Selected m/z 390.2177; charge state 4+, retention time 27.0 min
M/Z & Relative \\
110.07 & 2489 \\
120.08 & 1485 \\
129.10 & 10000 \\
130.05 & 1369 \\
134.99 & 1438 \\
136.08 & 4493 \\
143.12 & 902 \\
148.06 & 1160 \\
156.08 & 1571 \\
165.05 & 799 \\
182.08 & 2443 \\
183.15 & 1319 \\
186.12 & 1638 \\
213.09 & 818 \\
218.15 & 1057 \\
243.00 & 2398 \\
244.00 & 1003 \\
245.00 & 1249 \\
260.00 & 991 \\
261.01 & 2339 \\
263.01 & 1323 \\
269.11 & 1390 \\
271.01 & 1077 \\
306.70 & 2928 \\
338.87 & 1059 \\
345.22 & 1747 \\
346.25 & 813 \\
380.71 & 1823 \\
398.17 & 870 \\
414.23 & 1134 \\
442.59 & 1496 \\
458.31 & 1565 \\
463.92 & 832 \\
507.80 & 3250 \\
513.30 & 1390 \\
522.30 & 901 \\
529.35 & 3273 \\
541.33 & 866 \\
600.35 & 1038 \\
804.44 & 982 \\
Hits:
- QETGKPLDETLKKA: probable, 90%
Modifications: none
Elemental formula: C67H116N18O24
Calculated monoisotopic mass: 1556.8410 Da
Mass error: +0.5 ppm
Explained intensity: 13%
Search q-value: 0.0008
From protein: Annexin A1 (ANXA1, P04083)
Position in protein: 86-99
Taxon: Homo sapiens
Measured neutral mass: 1556.842 Da
Annotation: {"507.80": "y(9)++", "338.87": "y(9)+++", "218.15": "y(2)+", "600.35": "y(11)++", "804.44": "y(7)+", "398.17": "b(4)-H2O+", "346.25": "y(3)+"}

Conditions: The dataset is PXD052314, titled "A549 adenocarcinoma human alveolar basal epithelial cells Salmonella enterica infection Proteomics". Species in the dataset: Escherichia coli and Homo sapiens. Sample details: strain: A549; material: cells. No enzymatic digestion preceded the measurement of these peptides. Mass spectrometer Orbitrap Exploris 480, fragmentation HCD.